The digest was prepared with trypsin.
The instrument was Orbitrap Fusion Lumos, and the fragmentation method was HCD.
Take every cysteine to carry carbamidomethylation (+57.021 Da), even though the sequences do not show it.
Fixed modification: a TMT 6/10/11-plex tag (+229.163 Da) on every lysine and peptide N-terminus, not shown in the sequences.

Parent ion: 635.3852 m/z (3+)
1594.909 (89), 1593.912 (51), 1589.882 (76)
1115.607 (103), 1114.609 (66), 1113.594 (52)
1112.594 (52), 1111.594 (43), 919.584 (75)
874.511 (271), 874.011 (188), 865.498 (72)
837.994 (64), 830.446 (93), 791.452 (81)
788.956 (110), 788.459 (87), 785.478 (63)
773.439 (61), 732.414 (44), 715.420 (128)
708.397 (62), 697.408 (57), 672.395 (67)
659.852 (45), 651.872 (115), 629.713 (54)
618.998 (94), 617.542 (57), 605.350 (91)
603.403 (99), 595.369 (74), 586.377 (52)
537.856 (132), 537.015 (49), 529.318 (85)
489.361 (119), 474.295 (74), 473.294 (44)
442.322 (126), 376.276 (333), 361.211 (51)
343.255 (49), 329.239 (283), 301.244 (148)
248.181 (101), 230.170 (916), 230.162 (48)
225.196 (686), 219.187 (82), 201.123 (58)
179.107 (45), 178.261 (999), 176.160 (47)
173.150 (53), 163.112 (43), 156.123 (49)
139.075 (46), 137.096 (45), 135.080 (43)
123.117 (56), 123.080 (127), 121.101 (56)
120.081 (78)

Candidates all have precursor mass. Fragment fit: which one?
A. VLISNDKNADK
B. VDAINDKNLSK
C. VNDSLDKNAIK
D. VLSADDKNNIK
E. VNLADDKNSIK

D, peptide VLSADDKNNIK.

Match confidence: 0.99
Ions assigned: 376.276 y1 | 489.361 y2 | 603.403 y3 | 537.856 y5++ | 595.369 y6++ | 788.459 y10++ | 329.239 b1 | 442.322 b2 | 715.420 b5 | 830.446 b6 | 708.397 b9++ | 586.377 y3-NH3 | 697.408 b5-H2O | 301.244 a1 | 629.713 precursor-NH3+++ | 230.170 tag ion | 788.956 y10++ 13C